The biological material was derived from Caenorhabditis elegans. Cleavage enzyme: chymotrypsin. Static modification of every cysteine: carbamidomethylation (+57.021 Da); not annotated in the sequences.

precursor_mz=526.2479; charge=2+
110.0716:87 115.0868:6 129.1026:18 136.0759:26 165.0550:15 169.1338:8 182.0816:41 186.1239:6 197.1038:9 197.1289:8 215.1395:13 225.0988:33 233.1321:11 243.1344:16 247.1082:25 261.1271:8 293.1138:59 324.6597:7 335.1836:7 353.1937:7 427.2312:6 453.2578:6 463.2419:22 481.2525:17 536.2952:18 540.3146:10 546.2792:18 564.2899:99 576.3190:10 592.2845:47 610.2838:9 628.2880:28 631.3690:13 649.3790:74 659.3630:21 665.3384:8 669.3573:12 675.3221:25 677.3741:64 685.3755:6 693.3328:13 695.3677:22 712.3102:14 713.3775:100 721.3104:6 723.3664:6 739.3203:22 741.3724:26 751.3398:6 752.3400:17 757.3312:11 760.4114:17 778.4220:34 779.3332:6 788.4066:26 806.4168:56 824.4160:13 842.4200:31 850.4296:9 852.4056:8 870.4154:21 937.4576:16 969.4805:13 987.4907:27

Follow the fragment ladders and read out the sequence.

Precursor at m/z 526.2479 and 2+, hence neutral mass 1050.481 Da.

b series, read from the N-terminus, starting from a proton (1.007):
b2 225.0988: +224.0915 = a gap, perhaps H + S
b3 353.1937: +128.0949 = K
b4 481.2525: +128.0588 = Q
b5 628.2880: +147.0355 = M(+15.99)
b6 741.3724: +113.0844 = L/I
b7 870.4154: +129.0430 = E
Delta mass, final b ion to full peptide (MH+ minus water): 163.06 = Y

So far the sequence reads {224.0915}KQM(ox)LEY, with masses in place of the unread parts. Any L could be I.

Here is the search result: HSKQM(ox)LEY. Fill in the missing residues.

224.0915: HS, 224.091 by calculation
The peptide's calculated mass is 1050.480 Da.

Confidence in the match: 0.99
Explained peaks:
182.0816 y1
225.0988 b2
353.1937 b3
481.2525 b4
628.2880 b5
741.3724 b6
870.4154 b7
293.1138 y2-18
850.4296 y7-64
335.1836 b3-18
463.2419 b4-18
564.2899 b5-64
610.2838 b5-18
677.3741 b6-64
723.3664 b6-18
806.4168 b7-64
852.4056 b7-18
197.1038 a2
453.2578 a4
713.3775 a6
842.4200 a7
110.0716 immonium H
136.0759 immonium Y